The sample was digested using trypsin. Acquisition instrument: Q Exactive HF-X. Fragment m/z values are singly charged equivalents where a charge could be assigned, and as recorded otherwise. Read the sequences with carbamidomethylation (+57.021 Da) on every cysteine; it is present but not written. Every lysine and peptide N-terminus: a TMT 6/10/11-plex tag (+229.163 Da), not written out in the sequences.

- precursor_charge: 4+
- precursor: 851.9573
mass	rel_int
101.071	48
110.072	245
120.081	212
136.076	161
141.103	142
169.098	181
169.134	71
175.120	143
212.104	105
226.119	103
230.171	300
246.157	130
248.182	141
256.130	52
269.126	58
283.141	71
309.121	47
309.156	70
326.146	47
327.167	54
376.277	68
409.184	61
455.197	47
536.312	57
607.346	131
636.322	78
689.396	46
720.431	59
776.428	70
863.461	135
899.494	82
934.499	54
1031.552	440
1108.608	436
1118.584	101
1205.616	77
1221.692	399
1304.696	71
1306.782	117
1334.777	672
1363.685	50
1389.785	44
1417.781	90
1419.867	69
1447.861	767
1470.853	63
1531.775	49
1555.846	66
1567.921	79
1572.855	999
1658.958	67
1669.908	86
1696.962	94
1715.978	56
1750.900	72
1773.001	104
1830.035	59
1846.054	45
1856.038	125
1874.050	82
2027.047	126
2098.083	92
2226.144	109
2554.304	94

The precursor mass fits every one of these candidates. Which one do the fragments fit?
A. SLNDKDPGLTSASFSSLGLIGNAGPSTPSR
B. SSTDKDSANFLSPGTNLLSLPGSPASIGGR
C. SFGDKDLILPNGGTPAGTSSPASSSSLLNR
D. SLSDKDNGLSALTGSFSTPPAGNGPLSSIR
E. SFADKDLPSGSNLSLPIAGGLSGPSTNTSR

The answer is SFGDKDLILPNGGTPAGTSSPASSSSLLNR, option C. The b and y ion matches total 2 for A, 2 for B, 19 for C, 1 for D and 1 for E.

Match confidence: 0.99
Explained peaks:
* 120.081 = Imm-F
* 141.103 = int(PA-CO)
* 169.098 = int(PA)
* 175.120 = y1
* 212.104 = int(PN)
* 226.119 = int(PAG)
* 230.171 = intact tag
* 256.130 = int(GTP)
* 269.126 = int(PNG)
* 326.146 = int(PNGG)
* 327.167 = int(GTPA)
* 636.322 = b4
* 689.396 = y6
* 776.428 = y7
* 863.461 = y8
* 934.499 = y9
* 1031.552 = y10
* 1108.608 = b6
* 1118.584 = y11
* 1205.616 = y12
* 1221.692 = b7
* 1306.782 = a8
* 1334.777 = b8
* 1363.685 = y14
* 1419.867 = a9
* 1447.861 = b9
* 1531.775 = y16
* 1658.958 = b11
* 1715.978 = b12
* 1773.001 = b13
* 1846.054 = a14
* 1856.038 = b14-H2O
* 1874.050 = b14